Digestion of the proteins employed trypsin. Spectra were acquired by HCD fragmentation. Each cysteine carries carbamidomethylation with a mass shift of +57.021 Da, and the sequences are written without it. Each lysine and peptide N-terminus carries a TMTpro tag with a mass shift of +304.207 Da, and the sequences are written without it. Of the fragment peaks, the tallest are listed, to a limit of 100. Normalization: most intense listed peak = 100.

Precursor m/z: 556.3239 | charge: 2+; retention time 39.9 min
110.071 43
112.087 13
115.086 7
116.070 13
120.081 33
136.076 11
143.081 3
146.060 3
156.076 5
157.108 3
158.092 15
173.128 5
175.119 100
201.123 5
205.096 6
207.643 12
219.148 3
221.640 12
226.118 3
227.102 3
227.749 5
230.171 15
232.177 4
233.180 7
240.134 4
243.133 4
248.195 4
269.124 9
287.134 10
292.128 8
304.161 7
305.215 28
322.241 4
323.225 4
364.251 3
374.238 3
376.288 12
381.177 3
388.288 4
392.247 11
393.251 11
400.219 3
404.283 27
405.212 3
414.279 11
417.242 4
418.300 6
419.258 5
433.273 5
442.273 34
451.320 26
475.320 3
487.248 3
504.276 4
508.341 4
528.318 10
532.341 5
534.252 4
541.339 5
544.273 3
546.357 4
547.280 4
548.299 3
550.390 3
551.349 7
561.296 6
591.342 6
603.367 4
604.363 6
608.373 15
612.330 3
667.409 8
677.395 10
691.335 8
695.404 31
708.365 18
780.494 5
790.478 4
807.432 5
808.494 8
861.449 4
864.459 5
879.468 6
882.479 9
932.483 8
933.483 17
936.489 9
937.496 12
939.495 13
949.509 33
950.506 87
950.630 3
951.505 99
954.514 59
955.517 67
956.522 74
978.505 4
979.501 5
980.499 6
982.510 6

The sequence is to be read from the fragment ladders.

The precursor, m/z 556.3239 with charge state 2+, has neutral mass 1110.633 Da.

The y ladder begins at 19.018 (water plus a proton) and is read from the C-terminus:
y1 175.119: +156.101 = R
y2 304.161: +129.042 = E
y3 417.242: +113.081 = L/I
y4 504.276: +87.034 = S
y5 561.296: +57.020 = G
y6 708.365: +147.069 = F
End of the y ladder to MH+: 403.28 = V with the terminal +304.21

We read the b series from the N-terminus, starting from a proton (1.007):
b1 404.283: +403.276 = V with the terminal +304.21
b2 551.349: +147.066 = F
b3 608.373: +57.024 = G
b4 695.404: +87.031 = S
b5 808.494: +113.090 = L/I
The gap from the last b ion to the whole peptide (MH+, less water) is 285.14, which corresponds to possibly E + R, or V + W

The matched sequence, VFGSLER, has a theoretical mass of 1110.636 Da. Caveat: nothing in these steps tells L from I.

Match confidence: 0.99
Matched peaks: y1 at 175.119, imm. F at 120.081, b4 at 695.404, cleaved tag at 305.215, b1 at 404.283, y6 at 708.365, y1-NH3 at 158.092, b3 at 608.373, imm. R-NH3 at 112.087, a1 at 376.288, b4-H2O at 677.395, y2-NH3 at 287.134, FGS internal at 292.128, y6-NH3 at 691.335, a4 at 667.409, b5 at 808.494, b2 at 551.349, y2 at 304.161, y5 at 561.296, a5 at 780.494, y3 at 417.242, b5-H2O at 790.478, y4 at 504.276, y1-H2O at 157.108, y3-NH3 at 400.219, FGSL internal at 405.212, y5-NH3 at 544.273, y4-NH3 at 487.248